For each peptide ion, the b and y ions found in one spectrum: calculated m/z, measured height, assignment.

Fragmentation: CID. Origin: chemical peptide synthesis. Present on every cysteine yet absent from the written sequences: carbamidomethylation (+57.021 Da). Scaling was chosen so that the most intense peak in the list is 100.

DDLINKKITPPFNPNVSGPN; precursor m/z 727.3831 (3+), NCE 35
230.114 (6) [y2] | 287.135 (5) [y3] | 344.145 (3) [b3] | 374.167 (12) [y4] | 457.229 (3) [b4] | 470.777 (2) [b8^2] | 473.235 (1) [y5] | 571.272 (1) [b5] | 587.278 (1) [y6] | 684.331 (13) [y7] |
691.888 (8) [b12^2] | 699.367 (12) [b6] | 741.391 (2) [y14^2] | 748.909 (24) [b13^2] | 797.435 (1) [b14^2] | 798.374 (6) [y8] | 805.438 (1) [y15^2] | 827.462 (1) [b7] | 854.457 (11) [b15^2] | 862.460 (4) [y16^2] |
903.991 (100) [b16^2] | 919.002 (4) [y17^2] | 940.546 (2) [b8] | 947.507 (53) [b17^2] | 976.018 (70) [b18^2] | 1024.544 (1) [b19^2] | 1041.594 (2) [b9] | 1042.495 (2) [y10] | 1139.548 (7) [y11]

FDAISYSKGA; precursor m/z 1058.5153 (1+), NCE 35
334.140 (4) [b3] | 362.203 (11) [y4] | 447.224 (3) [b4] | 525.267 (13) [y5] | 534.256 (6) [b5] | 612.299 (35) [y6] | 697.319 (24) [b6] | 725.383 (9) [y7] | 784.351 (28) [b7] | 796.420 (100) [y8] |
911.447 (11) [y9] | 912.446 (41) [b8] | 969.468 (74) [b9]

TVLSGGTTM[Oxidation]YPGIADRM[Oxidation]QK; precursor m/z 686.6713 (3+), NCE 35
201.123 (2) [b2] | 314.207 (3) [b3] | 382.690 (1) [y6^2] | 401.239 (2) [b4] | 458.261 (1) [b5] | 597.800 (2) [y10^2] | 721.842 (4) [y12^2] | 772.366 (4) [y13^2] | 800.877 (8) [y14^2] | 829.387 (35) [y15^2] |
864.413 (6) [b9] | 872.903 (61) [y16^2] | 929.445 (100) [y17^2]

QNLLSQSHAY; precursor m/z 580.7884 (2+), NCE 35
182.081 (4) [y1] | 243.109 (7) [b2] | 356.193 (14) [b3] | 390.177 (7) [y3] | 459.738 (7) [y8^2] | 469.277 (7) [b4] | 477.209 (25) [y4] | 490.251 (18) [b9^2] | 605.268 (18) [y5] | 692.300 (100) [y6] |
805.384 (32) [y7] | 918.468 (14) [y8]

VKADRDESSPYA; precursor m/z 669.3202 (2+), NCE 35
228.171 (3) [b2] | 253.118 (3) [y2] | 343.185 (3) [b6^2] | 350.171 (28) [y3] | 414.235 (4) [b4] | 437.203 (3) [y4] | 494.738 (2) [b9^2] | 524.235 (1) [y5] | 543.265 (14) [b10^2] | 570.336 (4) [b5] |
619.786 (13) [y11^2] | 624.796 (100) [b11^2] | 653.278 (11) [y6] | 685.363 (9) [b6] | 814.405 (10) [b7] | 901.437 (8) [b8] | 924.406 (8) [y8] | 988.469 (45) [b9] | 1039.433 (4) [y9] | 1110.470 (25) [y10]

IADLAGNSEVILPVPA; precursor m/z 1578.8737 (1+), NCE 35
609.397 (3) [y6] | 655.341 (6) [b7] | 742.373 (6) [b8] | 871.416 (6) [b9] | 970.484 (34) [b10] | 1038.583 (3) [y10] | 1083.568 (69) [b11] | 1166.642 (6) [y12] | 1196.652 (100) [b12] | 1279.726 (9) [y13] |
1392.773 (37) [b14] | 1394.753 (23) [y14]

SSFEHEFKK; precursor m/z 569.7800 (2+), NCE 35
175.071 (2) [b2] | 275.208 (8) [y2] | 276.163 (11) [y4^2] | 322.140 (5) [b3] | 344.692 (5) [y5^2] | 409.214 (5) [y6^2] | 422.276 (31) [y3] | 451.182 (8) [b4] | 482.748 (100) [y7^2] | 496.727 (8) [b8^2] |
526.264 (35) [y8^2] | 551.319 (43) [y4] | 588.241 (16) [b5] | 688.378 (69) [y5] | 717.284 (58) [b6] | 817.420 (30) [y6] | 864.352 (62) [b7] | 964.489 (19) [y7] | 992.447 (73) [b8]